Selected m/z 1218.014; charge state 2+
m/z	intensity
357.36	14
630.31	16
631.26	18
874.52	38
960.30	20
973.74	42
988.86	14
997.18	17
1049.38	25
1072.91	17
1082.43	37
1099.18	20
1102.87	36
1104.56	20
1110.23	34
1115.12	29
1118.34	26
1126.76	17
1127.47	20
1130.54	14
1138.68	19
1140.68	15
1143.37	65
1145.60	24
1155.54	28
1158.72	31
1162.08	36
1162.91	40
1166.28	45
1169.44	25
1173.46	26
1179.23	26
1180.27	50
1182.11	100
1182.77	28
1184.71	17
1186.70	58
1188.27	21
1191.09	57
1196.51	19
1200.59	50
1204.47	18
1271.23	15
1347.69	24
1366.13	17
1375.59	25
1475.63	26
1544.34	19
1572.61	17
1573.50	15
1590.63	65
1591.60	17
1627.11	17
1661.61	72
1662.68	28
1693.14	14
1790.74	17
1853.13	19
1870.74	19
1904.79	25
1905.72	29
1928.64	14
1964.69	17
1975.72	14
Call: AEASTANEADEDEEVDETGVEPK
Confidence: secure, 99%
Mods: none
Monoisotopic mass: 2434.0143 Da
Bonds covered: 14 of 22
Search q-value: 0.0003
From protein: NAC-A/B domain-containing protein (KP509_26G019100, A0A8T2RK52)
Location: 148-170
Organism: Ceratopteris richardii
Neutral mass: 2434.013 Da
Order not fixed by the main ion series: S4-T5, E11-D12, D16-E17, T18-K23
Annotation: 630.31 is y6, 874.52 is y8, 960.30 is b10, 973.74 is y9, 988.86 is y18^2, 1082.43 is y20^2, 1102.87 is y10, 1118.34 is y21^2, 1182.77 is y22^2, 1204.47 is b12, 1475.63 is y13, 1590.63 is y14, 1591.60 is y14 iso1, 1661.61 is y15, 1662.68 is y15 iso1, 1790.74 is y16, 1904.79 is y17, 1905.72 is y17 iso1, 1975.72 is y18

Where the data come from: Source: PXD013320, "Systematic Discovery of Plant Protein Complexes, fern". The biological material was derived from Ceratopteris richardii. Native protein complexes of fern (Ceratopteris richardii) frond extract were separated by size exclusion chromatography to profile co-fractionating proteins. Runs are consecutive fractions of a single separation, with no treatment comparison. Experimental condition: run type: fraction series; material: frond extract; extract: native extract, size exclusion chromatography. Protease for the digest: trypsin. Note that the instrument was Orbitrap Fusion. Expect fragment mass errors of up to 0.5 m/z.